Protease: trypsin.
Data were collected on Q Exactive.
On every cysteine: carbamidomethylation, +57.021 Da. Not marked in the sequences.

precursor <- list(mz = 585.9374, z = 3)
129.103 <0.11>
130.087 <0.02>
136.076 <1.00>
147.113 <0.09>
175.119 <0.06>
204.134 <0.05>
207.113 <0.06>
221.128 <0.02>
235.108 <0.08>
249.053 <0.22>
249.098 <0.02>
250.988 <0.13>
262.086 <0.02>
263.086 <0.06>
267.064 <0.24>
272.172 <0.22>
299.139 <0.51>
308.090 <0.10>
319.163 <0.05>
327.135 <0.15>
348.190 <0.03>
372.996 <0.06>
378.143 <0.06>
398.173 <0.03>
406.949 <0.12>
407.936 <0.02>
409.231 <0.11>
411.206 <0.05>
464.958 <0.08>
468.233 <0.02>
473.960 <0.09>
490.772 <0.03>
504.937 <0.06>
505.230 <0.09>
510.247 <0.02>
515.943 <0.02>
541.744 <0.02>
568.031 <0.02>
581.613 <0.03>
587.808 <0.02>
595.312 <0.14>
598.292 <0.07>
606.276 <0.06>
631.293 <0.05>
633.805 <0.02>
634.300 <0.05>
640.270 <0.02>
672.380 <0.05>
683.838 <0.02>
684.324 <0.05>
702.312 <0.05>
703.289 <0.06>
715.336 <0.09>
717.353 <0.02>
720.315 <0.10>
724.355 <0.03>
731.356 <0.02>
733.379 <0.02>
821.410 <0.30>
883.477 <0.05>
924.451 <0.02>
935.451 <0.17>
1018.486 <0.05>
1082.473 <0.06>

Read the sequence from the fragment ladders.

The precursor appears at m/z 585.9374 with charge 3+; its neutral mass is 1754.790 Da.

y ladder as read from the C-terminus, with water plus a proton (19.018) as the base:
y1 175.119: +156.101 = R
y2 272.172: +97.053 = P
y3 409.231: +137.059 = H
y4 595.312: +186.081 = W
y5 724.355: +129.043 = E
y6 821.410: +97.055 = P
y7 935.451: +114.041 = N
y8 1082.473: +147.022 = M(+15.99)
Gap between the last y ion and the whole peptide (MH+): 673.32 = a gap, not read here

These steps get as far as [673.32 Da]M(ox)NPEWHPR, leaving the gaps open.

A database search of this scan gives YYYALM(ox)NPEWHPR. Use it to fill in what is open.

- YYYAL: calculated 673.311, observed 673.32
Its calculated mass is 1754.788 Da, and the precursor gives 1754.790.

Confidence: confident
Assigned peaks:
Y immonium	136.08
a(2)	299.14
y(6)	821.41
y(2)	272.17
y(7)	935.45
b(2)	327.14
y(4)	595.31
y(3)	409.23
y(11)^2	715.34
YA internal	235.11
y(9)^2	598.29
y(8)	1082.47
YA-CO internal	207.11
y(1)	175.12
y(6)^2	411.21
y(8)-CH4SO	1018.49
y(5)	724.36
YYA internal	398.17
YAL internal	348.19
y(10)^2	633.81
M(ox)N internal	262.09
y(7)^2	468.23
y(8)^2	541.74